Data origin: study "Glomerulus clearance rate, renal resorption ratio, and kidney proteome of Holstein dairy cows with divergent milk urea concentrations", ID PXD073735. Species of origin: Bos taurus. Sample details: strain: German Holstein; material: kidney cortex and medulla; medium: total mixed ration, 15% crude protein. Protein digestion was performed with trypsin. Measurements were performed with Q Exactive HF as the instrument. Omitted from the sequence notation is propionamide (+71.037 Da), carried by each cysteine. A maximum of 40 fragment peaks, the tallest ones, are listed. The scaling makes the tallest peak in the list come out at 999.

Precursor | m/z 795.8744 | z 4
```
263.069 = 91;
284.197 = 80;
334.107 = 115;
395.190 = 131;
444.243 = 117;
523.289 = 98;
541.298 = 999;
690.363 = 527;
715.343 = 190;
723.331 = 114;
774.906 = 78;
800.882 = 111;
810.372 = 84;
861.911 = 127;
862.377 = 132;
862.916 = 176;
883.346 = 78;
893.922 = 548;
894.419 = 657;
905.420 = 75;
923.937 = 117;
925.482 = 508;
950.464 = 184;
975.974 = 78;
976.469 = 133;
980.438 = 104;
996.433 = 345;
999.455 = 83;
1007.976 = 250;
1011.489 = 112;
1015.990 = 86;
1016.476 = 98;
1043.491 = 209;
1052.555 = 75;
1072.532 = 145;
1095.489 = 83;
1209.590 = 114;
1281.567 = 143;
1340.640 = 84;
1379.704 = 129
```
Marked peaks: 444.243 [y4]; 541.298 [y5 +P]; 715.343 [y6 +C]; 925.482 [y8 +PL]; 1072.532 [y9 +F]; 1209.590 [y10 +H]; 1340.640 [y11 +M]; 800.882 [y13^2 +M[+15.9949]I]; 893.922 [y15^2 +GE]; 950.464 [y16^2 +L]; 1007.976 [y17^2 +D]; 1043.491 [y18^2 +A]; 999.455 [y26^3]; 723.331 [b6]; 810.372 [b7 +S]; 996.433 [b9 +EG]; 1095.489 [b10 +V]; 1281.567 [b12 +AD]; 523.289 [y5-18]; 975.974 [y17-64^2]; 1011.489 [y18-64^2]; 263.069 [internal DM[+15.9949]]; 334.107 [internal GEM[+15.9949]]; 395.190 [internal PPAE]; 894.419 [y15^2 M+1]; 976.469 [y17-64^2 M+1]
Peptide: ALIDM[+15.9949]YSEGVADLGEM[+15.9949]IMHFPLCPPAEK
Chance of being right: 0.80
Could also be: ALIDM[+15.9949]YSEGVADLGEMIM[+15.9949]HFPLCPPAEK (0.20)
Too few site-determining ions to place the modification firmly.
Protein: Glutathione S-transferase A1 (GSTA1, Q28035); Residues: 90-117; Precursor neutral mass: 3179.468 Da